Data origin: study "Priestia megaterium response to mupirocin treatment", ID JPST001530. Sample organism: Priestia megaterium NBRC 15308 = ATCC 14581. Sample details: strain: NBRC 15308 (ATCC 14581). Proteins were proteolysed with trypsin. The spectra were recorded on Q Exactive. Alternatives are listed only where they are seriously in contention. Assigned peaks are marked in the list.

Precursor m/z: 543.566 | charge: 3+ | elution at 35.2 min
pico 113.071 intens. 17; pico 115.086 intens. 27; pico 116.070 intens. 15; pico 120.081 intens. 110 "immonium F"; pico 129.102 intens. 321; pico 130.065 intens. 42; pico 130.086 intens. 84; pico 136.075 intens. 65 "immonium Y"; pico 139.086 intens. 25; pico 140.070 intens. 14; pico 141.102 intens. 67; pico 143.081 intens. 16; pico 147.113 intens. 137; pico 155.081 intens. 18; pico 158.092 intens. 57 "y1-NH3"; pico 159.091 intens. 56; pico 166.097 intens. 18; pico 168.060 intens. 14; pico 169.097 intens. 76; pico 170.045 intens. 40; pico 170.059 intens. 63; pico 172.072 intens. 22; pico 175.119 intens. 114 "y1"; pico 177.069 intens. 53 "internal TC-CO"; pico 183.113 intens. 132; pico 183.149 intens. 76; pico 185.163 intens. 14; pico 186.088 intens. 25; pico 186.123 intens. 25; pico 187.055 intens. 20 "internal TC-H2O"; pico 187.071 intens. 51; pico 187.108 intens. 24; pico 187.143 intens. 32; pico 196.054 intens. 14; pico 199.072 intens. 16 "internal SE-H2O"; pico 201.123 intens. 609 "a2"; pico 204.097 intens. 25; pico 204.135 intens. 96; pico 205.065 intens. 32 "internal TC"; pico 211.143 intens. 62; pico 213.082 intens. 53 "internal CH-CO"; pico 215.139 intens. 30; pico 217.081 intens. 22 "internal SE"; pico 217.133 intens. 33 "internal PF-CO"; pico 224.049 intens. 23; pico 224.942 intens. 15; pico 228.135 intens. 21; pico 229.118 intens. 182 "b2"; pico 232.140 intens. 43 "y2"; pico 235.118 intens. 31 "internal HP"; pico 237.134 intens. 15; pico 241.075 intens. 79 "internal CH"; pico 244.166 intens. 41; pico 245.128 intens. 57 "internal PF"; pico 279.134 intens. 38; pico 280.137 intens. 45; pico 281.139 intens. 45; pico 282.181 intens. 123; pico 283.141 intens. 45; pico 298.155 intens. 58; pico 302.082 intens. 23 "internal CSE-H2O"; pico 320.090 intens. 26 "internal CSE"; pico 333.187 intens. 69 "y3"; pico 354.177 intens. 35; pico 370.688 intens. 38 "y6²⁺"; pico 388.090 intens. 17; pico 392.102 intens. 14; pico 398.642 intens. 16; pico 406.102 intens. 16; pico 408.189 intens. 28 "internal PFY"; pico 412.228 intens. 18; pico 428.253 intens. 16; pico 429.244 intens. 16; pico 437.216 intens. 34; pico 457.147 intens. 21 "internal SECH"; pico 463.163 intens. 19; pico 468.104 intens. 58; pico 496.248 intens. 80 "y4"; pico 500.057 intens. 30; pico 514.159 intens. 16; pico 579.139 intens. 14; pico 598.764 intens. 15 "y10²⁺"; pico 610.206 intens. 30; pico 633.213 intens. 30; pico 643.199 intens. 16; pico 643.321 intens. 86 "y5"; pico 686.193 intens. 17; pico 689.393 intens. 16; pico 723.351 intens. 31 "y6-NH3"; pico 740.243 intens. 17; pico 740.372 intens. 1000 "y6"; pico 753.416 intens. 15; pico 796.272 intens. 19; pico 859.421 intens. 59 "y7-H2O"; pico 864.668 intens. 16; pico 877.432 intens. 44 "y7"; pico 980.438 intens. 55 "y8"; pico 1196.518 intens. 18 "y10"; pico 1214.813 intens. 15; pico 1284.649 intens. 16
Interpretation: VETCSECHPFYTGR - 99%
Chemical formula: C69H101N19O23S2
Calculated monoisotopic mass: 1627.6759 Da
Intensity explained: 54%
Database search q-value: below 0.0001
Organism: Priestia megaterium
Neutral mass: 1627.676 Da
Residues whose order the peaks leave open: V1-E2, T3-C4, S5-E6